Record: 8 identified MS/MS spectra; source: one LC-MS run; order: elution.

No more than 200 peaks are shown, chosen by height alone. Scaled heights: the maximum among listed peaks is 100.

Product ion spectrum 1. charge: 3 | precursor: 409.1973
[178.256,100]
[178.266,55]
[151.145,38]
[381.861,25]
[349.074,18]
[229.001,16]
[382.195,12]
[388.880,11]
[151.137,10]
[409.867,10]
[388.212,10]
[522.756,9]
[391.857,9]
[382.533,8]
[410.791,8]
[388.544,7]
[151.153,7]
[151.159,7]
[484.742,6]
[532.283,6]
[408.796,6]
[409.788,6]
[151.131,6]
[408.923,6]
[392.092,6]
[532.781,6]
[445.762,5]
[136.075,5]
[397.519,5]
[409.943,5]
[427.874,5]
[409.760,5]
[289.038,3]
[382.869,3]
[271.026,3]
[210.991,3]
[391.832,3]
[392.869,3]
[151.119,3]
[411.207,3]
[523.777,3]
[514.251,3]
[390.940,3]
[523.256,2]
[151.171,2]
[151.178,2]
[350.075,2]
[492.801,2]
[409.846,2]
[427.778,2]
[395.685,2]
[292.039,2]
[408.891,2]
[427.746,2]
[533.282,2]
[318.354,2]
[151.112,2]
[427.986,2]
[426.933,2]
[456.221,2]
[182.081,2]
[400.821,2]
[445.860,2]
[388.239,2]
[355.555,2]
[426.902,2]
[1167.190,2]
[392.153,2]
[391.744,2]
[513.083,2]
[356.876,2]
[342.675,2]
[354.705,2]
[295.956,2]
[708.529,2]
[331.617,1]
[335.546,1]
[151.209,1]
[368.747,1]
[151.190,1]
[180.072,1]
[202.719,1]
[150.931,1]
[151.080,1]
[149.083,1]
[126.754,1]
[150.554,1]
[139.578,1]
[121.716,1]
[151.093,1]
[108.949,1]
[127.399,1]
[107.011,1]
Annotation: {"522.756": "b8++", "484.742": "y7++", "136.075": "immonium Y", "411.207": "y6++", "523.256": "b8++ isotope", "182.081": "y1+", "342.675": "y5++"}
Possible identities:
  EQFHRAM[Oxidation]KY | 90%
Modifications: oxidation on M7
Precursor mass error: -0.7 ppm
Share of listed intensity explained: 5%
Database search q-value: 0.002

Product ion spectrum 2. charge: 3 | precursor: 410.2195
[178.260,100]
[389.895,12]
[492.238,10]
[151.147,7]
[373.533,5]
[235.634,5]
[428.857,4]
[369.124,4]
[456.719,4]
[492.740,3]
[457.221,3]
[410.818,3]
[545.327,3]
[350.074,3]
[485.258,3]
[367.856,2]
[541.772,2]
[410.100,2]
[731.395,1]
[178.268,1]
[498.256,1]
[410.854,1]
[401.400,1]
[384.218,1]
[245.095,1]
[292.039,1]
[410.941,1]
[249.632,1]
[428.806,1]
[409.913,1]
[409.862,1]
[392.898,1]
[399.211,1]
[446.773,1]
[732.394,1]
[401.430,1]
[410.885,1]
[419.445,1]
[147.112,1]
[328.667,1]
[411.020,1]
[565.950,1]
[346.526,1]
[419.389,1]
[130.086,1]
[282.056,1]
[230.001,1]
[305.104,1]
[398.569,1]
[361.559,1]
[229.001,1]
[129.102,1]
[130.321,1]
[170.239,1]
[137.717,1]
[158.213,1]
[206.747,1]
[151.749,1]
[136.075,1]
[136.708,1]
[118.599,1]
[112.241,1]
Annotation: {"492.238": "b9++", "456.719": "b8++", "492.740": "b9++ isotope", "457.221": "b8++ isotope", "545.327": "y5+", "541.772": "b10++", "731.395": "y7+", "498.256": "b4+", "249.632": "b4++", "732.394": "y7+ isotope", "147.112": "y1+", "130.086": "y1-NH3+", "129.102": "y1-H2O+"}
Possible identities:
  GRFHGEEVAVK | 90%
Modifications: none
Precursor mass error: +0.5 ppm
Share of listed intensity explained: 15%
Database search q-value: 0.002

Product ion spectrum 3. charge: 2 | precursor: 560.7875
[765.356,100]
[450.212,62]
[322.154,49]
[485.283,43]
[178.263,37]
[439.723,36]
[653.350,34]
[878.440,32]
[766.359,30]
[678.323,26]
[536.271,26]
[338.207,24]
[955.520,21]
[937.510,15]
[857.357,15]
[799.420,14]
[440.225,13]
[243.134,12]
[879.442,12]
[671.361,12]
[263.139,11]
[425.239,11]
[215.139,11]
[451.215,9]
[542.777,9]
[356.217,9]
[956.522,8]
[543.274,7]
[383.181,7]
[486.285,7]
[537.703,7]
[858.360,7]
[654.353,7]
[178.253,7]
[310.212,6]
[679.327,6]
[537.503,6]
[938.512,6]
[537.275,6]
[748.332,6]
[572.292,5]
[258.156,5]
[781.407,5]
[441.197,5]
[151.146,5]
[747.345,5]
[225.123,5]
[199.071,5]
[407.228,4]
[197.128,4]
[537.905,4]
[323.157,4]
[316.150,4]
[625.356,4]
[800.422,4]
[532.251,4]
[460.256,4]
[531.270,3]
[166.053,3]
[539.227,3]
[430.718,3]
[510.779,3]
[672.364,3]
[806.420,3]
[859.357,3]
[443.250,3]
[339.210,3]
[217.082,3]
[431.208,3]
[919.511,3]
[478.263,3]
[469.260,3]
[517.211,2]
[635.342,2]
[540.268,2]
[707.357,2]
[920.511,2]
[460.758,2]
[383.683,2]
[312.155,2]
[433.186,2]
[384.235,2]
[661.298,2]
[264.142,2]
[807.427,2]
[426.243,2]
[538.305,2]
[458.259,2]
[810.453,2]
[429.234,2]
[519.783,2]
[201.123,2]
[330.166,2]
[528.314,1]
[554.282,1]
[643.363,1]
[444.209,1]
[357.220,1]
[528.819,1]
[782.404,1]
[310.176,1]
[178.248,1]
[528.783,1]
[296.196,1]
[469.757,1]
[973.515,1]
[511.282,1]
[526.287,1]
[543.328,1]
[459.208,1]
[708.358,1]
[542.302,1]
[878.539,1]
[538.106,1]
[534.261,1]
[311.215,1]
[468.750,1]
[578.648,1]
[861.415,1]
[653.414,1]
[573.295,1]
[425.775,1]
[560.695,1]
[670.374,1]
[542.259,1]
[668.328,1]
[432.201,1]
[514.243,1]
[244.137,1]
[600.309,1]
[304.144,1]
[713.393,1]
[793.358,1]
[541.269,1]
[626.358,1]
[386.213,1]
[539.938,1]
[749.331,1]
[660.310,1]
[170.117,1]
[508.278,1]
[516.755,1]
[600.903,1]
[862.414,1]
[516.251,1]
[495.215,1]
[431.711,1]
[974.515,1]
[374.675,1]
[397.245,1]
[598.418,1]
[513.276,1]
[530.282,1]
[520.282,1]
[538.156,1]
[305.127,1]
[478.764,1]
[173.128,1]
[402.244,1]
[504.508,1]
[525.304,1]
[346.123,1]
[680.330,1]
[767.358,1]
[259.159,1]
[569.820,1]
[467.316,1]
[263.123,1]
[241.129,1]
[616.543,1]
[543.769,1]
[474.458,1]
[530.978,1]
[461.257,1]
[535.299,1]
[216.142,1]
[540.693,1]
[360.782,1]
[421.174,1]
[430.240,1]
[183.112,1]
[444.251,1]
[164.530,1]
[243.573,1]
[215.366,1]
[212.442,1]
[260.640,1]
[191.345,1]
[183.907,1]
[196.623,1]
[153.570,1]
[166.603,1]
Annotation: {"765.356": "y6+", "450.212": "y3+", "322.154": "y2+", "485.283": "y4-CH4SO+", "439.723": "y7++", "653.350": "b6-H2O+", "878.440": "y7+", "766.359": "y6+ isotope", "678.323": "y5+", "338.207": "b3-H2O+", "955.520": "b8+", "937.510": "b8-H2O+", "799.420": "b7+", "440.225": "y7++ isotope", "243.134": "b2+", "879.442": "y7+ isotope", "671.361": "b6+", "425.239": "b4-H2O+", "215.139": "a2+", "451.215": "y3+ isotope", "356.217": "b3+", "956.522": "b8+ isotope", "383.181": "y6++", "486.285": "y4-CH4SO+ isotope", "654.353": "b6-H2O+ isotope", "679.327": "y5+ isotope", "938.512": "b8-H2O+ isotope", "748.332": "y6-NH3+", "572.292": "b5+", "258.156": "y2-CH4SO+", "781.407": "b7-H2O+", "747.345": "y6-H2O+", "225.123": "b2-H2O+", "199.071": "SE-H2O internal", "323.157": "y2+ isotope", "316.150": "SEV internal", "800.422": "b7+ isotope", "532.251": "y4-NH3+", "531.270": "y4-H2O+", "166.053": "y1+", "430.718": "y7-H2O++", "672.364": "b6+ isotope", "443.250": "b4+", "339.210": "b3-H2O+ isotope", "217.082": "SE internal", "431.208": "y7-NH3++", "478.263": "b8++", "469.260": "b8-H2O++", "383.683": "y6++ isotope", "312.155": "ISE-H2O internal", "433.186": "y3-NH3+", "384.235": "VQR internal", "661.298": "y5-NH3+", "426.243": "b4-H2O+ isotope", "429.234": "ISEV internal", "201.123": "IS internal", "330.166": "ISE internal", "554.282": "b5-H2O+", "643.363": "a6+", "444.209": "SEVQ internal", "357.220": "b3+ isotope", "782.404": "b7-H2O+ isotope", "528.783": "precursor-CH4SO++", "469.757": "b8-H2O++ isotope", "973.515": "y8-H2O+", "861.415": "y7-NH3+", "573.295": "b5+ isotope", "432.201": "y3-H2O+", "244.137": "b2+ isotope", "304.144": "y2-H2O+", "386.213": "y3-CH4SO+", "749.331": "y6-NH3+ isotope", "660.310": "y5-H2O+", "862.414": "y7-NH3+ isotope", "431.711": "y7-NH3++ isotope", "974.515": "y8-H2O+ isotope", "513.276": "EVQR internal", "305.127": "y2-NH3+", "478.764": "b8++ isotope", "173.128": "IS-CO internal", "680.330": "y5+ 2nd isotope", "767.358": "y6+ 2nd isotope", "259.159": "y2-CH4SO+ isotope", "216.142": "a2+ isotope", "430.240": "ISEV internal isotope", "183.112": "IS-H2O internal", "444.251": "b4+ isotope"}
Possible identities:
  EIISEVQRM[Oxidation] | 99%
Modifications: oxidation on M9
Precursor mass error: +0.9 ppm
Share of listed intensity explained: 74%
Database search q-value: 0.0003

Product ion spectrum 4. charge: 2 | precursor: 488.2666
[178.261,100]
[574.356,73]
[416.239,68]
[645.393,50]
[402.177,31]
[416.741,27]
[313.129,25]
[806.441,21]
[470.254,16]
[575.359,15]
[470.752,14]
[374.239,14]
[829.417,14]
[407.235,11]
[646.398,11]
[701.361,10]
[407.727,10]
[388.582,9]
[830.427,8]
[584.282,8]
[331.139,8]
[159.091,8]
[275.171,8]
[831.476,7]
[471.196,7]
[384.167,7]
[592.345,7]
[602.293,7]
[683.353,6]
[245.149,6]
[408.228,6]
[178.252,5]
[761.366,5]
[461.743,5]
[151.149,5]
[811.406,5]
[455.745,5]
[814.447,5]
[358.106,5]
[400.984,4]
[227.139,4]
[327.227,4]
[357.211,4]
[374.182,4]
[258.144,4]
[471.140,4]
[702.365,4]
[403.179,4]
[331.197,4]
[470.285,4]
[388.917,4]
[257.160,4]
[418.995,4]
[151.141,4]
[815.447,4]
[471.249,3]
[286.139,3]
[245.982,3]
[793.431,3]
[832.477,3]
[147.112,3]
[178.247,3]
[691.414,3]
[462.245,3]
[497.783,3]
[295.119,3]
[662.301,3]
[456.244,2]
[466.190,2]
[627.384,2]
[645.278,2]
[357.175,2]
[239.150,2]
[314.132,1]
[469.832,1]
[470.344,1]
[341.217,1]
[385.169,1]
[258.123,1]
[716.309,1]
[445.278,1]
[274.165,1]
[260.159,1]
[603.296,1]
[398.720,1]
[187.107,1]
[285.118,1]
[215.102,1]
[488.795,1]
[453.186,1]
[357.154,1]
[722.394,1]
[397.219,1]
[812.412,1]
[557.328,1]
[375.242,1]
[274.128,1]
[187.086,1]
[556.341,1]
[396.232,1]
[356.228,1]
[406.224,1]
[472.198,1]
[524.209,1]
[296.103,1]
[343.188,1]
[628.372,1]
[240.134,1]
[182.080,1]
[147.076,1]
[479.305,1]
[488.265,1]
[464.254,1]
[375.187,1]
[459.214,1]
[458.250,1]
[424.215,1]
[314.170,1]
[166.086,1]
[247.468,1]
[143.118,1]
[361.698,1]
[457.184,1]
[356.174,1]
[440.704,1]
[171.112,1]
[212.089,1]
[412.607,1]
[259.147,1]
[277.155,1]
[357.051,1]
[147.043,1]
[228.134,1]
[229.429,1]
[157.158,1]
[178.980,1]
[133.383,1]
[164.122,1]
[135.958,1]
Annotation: {"574.356": "y5+", "416.239": "y7++", "645.393": "y6+", "402.177": "b4+", "416.741": "y7++ isotope", "313.129": "b3-H2O+", "575.359": "y5+ isotope", "374.239": "y3+", "829.417": "b8+", "407.235": "y7-H2O++", "646.398": "y6+ isotope", "701.361": "b7+", "407.727": "y7-NH3++", "830.427": "b8+ isotope", "584.282": "b6-H2O+", "331.139": "b3+", "159.091": "immonium W", "275.171": "y2+", "831.476": "y7+", "471.196": "b5-H2O+", "384.167": "b4-H2O+", "602.293": "b6+", "683.353": "b7-H2O+", "408.228": "y7-NH3++ isotope", "811.406": "b8-H2O+", "814.447": "y7-NH3+", "357.211": "y3-NH3+", "374.182": "a4+", "258.144": "y2-NH3+", "702.365": "b7+ isotope", "403.179": "b4+ isotope", "257.160": "y2-H2O+", "815.447": "y7-NH3+ isotope", "832.477": "y7+ isotope", "147.112": "y1+", "627.384": "y6-H2O+", "314.132": "b3-H2O+ isotope", "341.217": "LVQ internal", "385.169": "b4-H2O+ isotope", "258.123": "WA internal", "603.296": "b6+ isotope", "812.412": "b8-H2O+ isotope", "557.328": "y5-NH3+", "375.242": "y3+ isotope", "556.341": "y5-H2O+", "356.228": "y3-H2O+", "472.198": "b5-H2O+ isotope", "628.372": "y6-NH3+", "488.265": "precursor++", "375.187": "a4+ isotope", "259.147": "y2-NH3+ isotope", "228.134": "VQ internal"}
Possible identities:
  GSWASLVQK | 99%
Modifications: none
Precursor mass error: +0.1 ppm
Share of listed intensity explained: 61%
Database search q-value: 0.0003
Likely co-fragmented peptide: AVDVFQVAK (2+), giving b2+ 171.112, b3+ 286.139, y4+ 445.278, y5+ 592.345, y6+ 691.414, y7+ 806.441

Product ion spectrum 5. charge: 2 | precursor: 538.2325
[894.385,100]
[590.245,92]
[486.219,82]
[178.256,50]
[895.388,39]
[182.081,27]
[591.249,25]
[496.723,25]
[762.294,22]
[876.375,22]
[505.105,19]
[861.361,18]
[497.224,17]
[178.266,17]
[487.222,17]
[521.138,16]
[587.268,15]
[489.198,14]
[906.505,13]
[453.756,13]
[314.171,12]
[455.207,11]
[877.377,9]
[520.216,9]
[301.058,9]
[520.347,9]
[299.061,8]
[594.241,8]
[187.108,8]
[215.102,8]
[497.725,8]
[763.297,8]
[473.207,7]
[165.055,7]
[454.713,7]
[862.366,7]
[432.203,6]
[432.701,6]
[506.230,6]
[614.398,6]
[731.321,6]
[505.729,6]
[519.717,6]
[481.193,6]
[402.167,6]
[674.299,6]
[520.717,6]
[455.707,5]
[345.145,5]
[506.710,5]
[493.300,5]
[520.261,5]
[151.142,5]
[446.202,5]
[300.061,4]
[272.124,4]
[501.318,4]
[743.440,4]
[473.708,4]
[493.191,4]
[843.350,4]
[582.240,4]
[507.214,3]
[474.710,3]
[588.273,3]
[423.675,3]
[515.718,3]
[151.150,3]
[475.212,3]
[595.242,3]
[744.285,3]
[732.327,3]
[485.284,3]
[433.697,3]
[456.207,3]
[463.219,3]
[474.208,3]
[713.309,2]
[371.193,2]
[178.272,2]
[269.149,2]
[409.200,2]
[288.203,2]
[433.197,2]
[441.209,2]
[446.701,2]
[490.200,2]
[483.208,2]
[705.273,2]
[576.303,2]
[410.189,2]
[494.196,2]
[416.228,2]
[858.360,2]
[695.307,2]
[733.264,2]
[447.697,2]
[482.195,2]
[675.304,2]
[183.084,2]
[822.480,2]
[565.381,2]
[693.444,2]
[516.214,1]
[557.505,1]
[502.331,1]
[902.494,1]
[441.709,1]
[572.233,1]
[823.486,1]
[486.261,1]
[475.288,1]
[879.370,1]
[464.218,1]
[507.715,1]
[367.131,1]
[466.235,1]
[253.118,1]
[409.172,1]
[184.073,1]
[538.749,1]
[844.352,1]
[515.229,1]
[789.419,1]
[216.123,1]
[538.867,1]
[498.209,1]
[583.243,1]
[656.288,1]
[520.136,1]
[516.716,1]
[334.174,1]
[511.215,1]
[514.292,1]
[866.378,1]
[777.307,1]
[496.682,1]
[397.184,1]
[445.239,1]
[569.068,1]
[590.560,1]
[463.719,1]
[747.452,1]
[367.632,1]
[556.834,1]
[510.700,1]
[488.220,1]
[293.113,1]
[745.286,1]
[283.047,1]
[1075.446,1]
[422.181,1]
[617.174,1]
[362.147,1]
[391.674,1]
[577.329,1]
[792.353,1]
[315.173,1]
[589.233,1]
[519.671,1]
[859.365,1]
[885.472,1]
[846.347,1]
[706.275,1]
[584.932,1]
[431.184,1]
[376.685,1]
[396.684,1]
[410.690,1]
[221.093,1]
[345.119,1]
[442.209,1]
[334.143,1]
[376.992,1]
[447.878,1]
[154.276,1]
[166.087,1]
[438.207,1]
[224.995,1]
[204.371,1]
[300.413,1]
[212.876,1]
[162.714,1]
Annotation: {"894.385": "b9+", "590.245": "y5+", "486.219": "b5+", "895.388": "b9+ isotope", "182.081": "y1+", "591.249": "y5+ isotope", "762.294": "y7+", "876.375": "b9-H2O+", "861.361": "y8+", "487.222": "b5+ isotope", "587.268": "b6+", "489.198": "y4+", "314.171": "b3+", "877.377": "b9-H2O+ isotope", "187.108": "a2+", "215.102": "b2+", "763.297": "y7+ isotope", "862.366": "y8+ isotope", "731.321": "b8+", "402.167": "y3+", "674.299": "b7+", "345.145": "y2+", "272.124": "VGD internal", "843.350": "y8-H2O+", "588.273": "b6+ isotope", "744.285": "y7-H2O+", "732.327": "b8+ isotope", "713.309": "b8-H2O+", "371.193": "b4+", "490.200": "y4+ isotope", "705.273": "y6+", "675.304": "b7+ isotope", "183.084": "y1+ isotope", "572.233": "y5-H2O+", "409.172": "TSGY internal", "844.352": "y8-H2O+ isotope", "656.288": "b7-H2O+", "745.286": "y7-H2O+ isotope", "315.173": "b3+ isotope", "706.275": "y6+ isotope", "221.093": "GY internal"}
Possible identities:
  DVVGDTSGYY | 99%
Modifications: none
Precursor mass error: -0.1 ppm
Share of listed intensity explained: 54%
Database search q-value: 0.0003

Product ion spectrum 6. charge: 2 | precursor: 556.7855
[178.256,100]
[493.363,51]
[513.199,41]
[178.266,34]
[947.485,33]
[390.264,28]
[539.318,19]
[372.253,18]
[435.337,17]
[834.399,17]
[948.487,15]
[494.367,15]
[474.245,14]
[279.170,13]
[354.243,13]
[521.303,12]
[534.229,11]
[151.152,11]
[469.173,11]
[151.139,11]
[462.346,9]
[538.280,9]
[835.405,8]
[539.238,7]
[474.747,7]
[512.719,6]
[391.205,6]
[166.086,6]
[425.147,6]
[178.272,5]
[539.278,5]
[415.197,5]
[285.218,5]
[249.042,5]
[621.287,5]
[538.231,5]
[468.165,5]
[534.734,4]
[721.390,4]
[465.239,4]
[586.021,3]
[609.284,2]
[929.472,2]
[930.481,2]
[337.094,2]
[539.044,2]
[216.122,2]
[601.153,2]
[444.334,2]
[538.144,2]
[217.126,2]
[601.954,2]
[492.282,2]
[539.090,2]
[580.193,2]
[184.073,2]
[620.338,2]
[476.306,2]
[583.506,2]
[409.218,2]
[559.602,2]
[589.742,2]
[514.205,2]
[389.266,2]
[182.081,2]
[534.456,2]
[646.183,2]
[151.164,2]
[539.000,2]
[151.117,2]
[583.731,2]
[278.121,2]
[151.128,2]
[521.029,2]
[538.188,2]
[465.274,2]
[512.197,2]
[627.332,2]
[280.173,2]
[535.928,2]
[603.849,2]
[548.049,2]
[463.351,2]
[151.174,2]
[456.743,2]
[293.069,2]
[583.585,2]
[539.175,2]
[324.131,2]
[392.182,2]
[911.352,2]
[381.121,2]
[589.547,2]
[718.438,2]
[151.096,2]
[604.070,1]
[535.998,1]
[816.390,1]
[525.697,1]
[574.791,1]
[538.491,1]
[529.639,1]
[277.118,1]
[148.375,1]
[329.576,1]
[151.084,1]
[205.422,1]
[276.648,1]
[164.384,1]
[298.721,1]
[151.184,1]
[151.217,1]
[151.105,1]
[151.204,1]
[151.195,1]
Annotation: {"947.485": "b9+", "834.399": "b8+", "948.487": "b9+ isotope", "279.170": "y2+", "835.405": "b8+ isotope", "166.086": "y1+", "621.287": "b5+", "721.390": "y7+", "929.472": "b9-H2O+", "930.481": "b9-H2O+ isotope", "492.282": "y5+", "620.338": "y6+", "280.173": "y2+ isotope", "392.182": "b3+", "816.390": "b8-H2O+"}
Possible identities:
  EVYTQGGVIF | 90%
Modifications: none
Precursor mass error: +1.3 ppm
Share of listed intensity explained: 16%
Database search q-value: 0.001

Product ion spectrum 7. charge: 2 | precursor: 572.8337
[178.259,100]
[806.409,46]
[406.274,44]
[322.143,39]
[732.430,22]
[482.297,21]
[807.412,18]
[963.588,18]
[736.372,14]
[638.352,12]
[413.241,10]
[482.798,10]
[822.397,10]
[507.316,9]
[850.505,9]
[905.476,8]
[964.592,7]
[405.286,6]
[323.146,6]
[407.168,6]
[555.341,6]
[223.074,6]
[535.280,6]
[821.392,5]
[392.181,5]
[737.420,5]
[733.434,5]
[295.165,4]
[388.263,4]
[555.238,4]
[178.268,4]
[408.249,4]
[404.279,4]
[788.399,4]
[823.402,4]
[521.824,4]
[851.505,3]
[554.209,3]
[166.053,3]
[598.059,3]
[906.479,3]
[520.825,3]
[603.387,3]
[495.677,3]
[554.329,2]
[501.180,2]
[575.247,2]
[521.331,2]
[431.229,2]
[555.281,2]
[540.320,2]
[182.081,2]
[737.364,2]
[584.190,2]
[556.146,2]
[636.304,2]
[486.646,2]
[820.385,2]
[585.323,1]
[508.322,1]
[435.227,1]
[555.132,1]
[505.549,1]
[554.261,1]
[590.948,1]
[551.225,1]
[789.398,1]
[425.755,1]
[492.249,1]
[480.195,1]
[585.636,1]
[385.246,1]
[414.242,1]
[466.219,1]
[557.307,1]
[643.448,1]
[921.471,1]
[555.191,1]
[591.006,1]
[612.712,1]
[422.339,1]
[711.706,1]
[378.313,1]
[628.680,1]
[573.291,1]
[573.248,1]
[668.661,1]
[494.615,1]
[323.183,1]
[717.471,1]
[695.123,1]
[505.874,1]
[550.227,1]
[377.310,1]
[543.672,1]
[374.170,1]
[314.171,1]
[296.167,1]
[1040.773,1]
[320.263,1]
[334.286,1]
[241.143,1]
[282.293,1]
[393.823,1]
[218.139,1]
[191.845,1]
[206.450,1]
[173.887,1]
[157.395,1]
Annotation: {"732.430": "y7+", "963.588": "b10+", "638.352": "b7+", "413.241": "b4+", "507.316": "y4+", "850.505": "b9+", "964.592": "b10+ isotope", "737.420": "b8+", "733.434": "y7+ isotope", "295.165": "y2+", "408.249": "y3+", "851.505": "b9+ isotope", "182.081": "y1+", "508.322": "y4+ isotope", "385.246": "a4+", "414.242": "b4+ isotope", "296.167": "y2+ isotope"}
Possible identities:
  IVAEPGAVLLY | 99%
Modifications: none
Precursor mass error: -1.0 ppm
Share of listed intensity explained: 19%
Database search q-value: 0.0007

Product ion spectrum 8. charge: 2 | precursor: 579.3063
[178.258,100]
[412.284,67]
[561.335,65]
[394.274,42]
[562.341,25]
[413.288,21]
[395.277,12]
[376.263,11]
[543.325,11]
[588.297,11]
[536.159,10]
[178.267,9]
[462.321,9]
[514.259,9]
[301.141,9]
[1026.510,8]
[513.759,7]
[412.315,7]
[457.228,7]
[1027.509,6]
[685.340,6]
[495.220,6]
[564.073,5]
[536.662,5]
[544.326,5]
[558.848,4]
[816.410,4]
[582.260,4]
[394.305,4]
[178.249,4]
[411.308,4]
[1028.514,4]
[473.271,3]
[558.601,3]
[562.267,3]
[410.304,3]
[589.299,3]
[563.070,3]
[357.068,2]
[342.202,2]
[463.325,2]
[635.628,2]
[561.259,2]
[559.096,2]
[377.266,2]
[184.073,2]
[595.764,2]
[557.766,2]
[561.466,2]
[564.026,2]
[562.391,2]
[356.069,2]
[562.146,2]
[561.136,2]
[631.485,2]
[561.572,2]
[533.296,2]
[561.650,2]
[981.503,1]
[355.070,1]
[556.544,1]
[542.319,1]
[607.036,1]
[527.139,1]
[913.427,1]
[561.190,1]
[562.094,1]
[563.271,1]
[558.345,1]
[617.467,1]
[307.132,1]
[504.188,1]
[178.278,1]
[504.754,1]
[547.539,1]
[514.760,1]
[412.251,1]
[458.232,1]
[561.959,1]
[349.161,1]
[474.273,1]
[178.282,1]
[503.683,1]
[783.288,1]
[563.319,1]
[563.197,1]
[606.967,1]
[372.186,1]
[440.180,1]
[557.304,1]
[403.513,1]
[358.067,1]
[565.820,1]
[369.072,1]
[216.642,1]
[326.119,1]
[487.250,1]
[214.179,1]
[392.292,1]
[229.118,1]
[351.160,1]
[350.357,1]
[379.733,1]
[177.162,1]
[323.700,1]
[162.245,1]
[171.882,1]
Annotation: {"588.297": "y6+", "1026.510": "b10+", "457.228": "b4+", "1027.509": "b10+ isotope", "685.340": "b6+", "816.410": "y8+", "1028.514": "b10+ 2nd isotope", "473.271": "y5+", "589.299": "y6+ isotope", "342.202": "b3+", "913.427": "b9+", "458.232": "b4+ isotope", "474.273": "y5+ isotope", "229.118": "b2+"}
Possible identities:
  EVIDLDGNGLL | 90%
Modifications: none
Precursor mass error: +0.4 ppm
Share of listed intensity explained: 10%
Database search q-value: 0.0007

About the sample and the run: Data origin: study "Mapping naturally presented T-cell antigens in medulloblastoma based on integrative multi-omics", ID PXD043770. Sample source (organism): Homo sapiens. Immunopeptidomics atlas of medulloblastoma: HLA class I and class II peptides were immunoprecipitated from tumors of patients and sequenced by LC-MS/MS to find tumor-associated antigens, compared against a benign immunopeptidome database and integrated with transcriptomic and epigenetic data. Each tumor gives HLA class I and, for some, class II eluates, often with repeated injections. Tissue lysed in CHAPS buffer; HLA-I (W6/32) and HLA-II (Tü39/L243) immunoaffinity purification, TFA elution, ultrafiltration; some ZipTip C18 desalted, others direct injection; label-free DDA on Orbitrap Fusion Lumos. Proteolytic digestion was not part of the sample preparation. Peptides were fragmented with CID and the spectra were recorded on Orbitrap Fusion Lumos.